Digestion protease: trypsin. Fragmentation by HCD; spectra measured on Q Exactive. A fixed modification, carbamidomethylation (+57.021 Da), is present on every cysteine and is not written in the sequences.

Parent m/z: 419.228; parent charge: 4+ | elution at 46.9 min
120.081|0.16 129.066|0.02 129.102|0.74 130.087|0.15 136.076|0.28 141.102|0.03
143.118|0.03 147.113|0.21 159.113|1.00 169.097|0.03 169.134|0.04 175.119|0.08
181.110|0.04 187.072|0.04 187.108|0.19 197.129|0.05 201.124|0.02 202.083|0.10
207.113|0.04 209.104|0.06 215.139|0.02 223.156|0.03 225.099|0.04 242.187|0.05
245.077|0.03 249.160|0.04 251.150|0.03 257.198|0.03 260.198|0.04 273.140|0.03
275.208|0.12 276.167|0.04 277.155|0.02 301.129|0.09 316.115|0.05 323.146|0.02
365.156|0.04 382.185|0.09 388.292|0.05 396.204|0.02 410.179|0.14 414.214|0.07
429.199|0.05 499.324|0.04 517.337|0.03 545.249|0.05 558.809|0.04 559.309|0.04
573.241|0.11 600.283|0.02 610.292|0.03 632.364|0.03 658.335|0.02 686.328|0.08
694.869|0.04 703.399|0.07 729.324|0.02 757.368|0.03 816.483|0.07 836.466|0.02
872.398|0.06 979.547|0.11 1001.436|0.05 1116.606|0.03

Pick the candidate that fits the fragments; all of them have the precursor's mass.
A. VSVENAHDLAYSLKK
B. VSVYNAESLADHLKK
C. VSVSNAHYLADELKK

C

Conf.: near certain, 99%
Peak labels: y1-H2O = 129.10, y1-NH3 = 130.09, Imm-Y = 136.08, y1 = 147.11, a2 = 159.11, b2-H2O = 169.10, int AH-CO = 181.11, int AD = 187.07, b2 = 187.11, int SN = 202.08, int AH = 209.10, int LK = 242.19, int DE = 245.08, int YL-CO = 249.16, y2-H2O = 257.20, y2 = 275.21, int YL = 277.16, int HY = 301.13, int ADE = 316.12, int NAH = 323.15, y3 = 388.29, int SNAH = 410.18, int HYL = 414.21, int LADE = 429.20, y4-H2O = 499.32, y4 = 517.34, y9++ = 558.81, y9++ 13C = 559.31, y5 = 632.36, y12++ = 694.87, y6 = 703.40, y7 = 816.48, y8 = 979.55, y9 = 1116.61